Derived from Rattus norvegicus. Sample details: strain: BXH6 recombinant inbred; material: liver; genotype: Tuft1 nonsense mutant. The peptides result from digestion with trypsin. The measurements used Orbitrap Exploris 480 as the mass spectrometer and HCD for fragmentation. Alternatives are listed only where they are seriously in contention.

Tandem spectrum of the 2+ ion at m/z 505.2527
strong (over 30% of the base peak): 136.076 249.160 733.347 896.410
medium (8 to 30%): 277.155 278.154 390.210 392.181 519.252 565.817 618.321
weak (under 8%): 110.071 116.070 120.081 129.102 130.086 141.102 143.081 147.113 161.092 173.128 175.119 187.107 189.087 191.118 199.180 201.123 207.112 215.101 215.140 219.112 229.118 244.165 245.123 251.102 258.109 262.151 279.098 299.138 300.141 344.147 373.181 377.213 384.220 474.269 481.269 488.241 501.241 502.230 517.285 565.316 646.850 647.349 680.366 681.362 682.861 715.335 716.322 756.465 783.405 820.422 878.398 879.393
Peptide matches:
  IYDVEQSR 99%
Modifications: none
Mass error: +3.2 ppm
Share of listed intensity explained: 77%
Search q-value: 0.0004
Peak labels:
immonium Y	136.076
y1	175.119
int DV-CO	187.107
int VE-CO	201.123
int DV	215.101
int VE	229.118
y2-NH3	245.123
a2	249.160
int YD-CO	251.102
int EQ	258.109
y2	262.151
b2	277.155
int YD	279.098
int DVE	344.147
y3-NH3	373.181
y3	390.210
b3	392.181
y4-H2O	501.241
y4-NH3	502.230
y4	519.252
y5	618.321
y6-H2O	715.335
y6-NH3	716.322
y6	733.347
y7-H2O	878.398
y7	896.410